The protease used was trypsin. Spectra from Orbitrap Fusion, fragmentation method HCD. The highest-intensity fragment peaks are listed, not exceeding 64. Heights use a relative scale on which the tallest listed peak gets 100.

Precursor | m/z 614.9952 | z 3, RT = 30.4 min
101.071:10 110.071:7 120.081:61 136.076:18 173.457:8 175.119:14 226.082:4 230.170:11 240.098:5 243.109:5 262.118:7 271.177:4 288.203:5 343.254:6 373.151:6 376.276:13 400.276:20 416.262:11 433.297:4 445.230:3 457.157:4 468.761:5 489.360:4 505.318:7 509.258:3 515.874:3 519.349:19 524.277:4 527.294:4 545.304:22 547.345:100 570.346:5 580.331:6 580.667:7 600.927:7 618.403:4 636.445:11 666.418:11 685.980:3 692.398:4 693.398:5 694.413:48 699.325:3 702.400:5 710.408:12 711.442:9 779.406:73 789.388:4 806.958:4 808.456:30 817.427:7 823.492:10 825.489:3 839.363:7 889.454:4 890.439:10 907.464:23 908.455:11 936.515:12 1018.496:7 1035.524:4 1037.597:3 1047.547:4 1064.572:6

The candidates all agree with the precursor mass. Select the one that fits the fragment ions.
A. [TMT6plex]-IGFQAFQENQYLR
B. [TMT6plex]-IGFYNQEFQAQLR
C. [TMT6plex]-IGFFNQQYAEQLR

Choice C, [TMT6plex]-IGFFNQQYAEQLR.

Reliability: confident
Peaks accounted for: 101.071 Imm-Q, 120.081 Imm-F, 136.076 Imm-Y, 175.119 y1+, 230.170 cleaved tag, 243.109 int. NQ, 262.118 int. FN, 271.177 y2-NH3+, 288.203 y2+, 343.254 b1+, 400.276 b2+, 416.262 y3+, 445.230 y7-H2O++, 509.258 y8-H2O++, 519.349 a3+, 527.294 y4-H2O+, 545.304 y4+, 547.345 b3+, 666.418 a4+, 694.413 b4+, 779.406 y6+, 808.456 b5+, 889.454 y7-H2O+, 890.439 y7-NH3+, 907.464 y7+, 936.515 b6+, 1018.496 y8-NH3+, 1035.524 y8+, 1047.547 b7-NH3+, 1064.572 b7+